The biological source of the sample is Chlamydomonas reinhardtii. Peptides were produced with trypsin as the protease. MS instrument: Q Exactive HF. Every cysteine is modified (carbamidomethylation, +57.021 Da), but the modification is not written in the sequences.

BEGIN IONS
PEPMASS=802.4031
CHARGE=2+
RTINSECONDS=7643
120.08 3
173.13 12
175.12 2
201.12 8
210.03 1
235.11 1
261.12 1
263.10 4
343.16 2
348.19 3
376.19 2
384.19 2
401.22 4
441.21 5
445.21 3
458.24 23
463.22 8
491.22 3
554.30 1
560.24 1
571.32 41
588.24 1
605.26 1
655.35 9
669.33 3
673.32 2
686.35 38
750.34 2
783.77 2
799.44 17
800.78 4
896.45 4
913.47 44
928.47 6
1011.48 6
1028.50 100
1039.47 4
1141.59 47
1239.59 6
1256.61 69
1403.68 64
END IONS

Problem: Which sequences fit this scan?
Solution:
* SIFDIDNIDIGPER	near certain, 99%

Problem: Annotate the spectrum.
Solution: 175.12 is y1+ | 401.22 is y3+ | 458.24 is y4+ | 571.32 is y5+ | 686.35 is y6+ | 799.44 is y7+ | 913.47 is y8+ | 1028.50 is y9+ | 1141.59 is y10+ | 1256.61 is y11+ | 1403.68 is y12+ | 201.12 is b2+ | 348.19 is b3+ | 463.22 is b4+ | 384.19 is y3-NH3+ | 441.21 is y4-NH3+ | 554.30 is y5-NH3+ | 669.33 is y6-NH3+ | 896.45 is y8-NH3+ | 1011.48 is y9-NH3+ | 1239.59 is y11-NH3+ | 445.21 is b4-H2O+ | 673.32 is b6-H2O+ | 173.13 is a2+ | 235.11 is internal-FD-CO | 263.10 is internal-FD | 343.16 is internal-IDN | 376.19 is internal-IFD | 491.22 is internal-FDID | 120.08 is imm F

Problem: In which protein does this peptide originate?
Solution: Betaine lipid synthase (BTA1, Q6DN05), residues 220 to 233.

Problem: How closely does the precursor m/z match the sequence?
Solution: Error in ppm: +1.7 (calculated m/z 802.4018).

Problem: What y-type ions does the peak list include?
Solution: y1, y3, y4, y5, y6, y7, y8, y9, y10, y11 and y12.

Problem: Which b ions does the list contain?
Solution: b2, b3 and b4.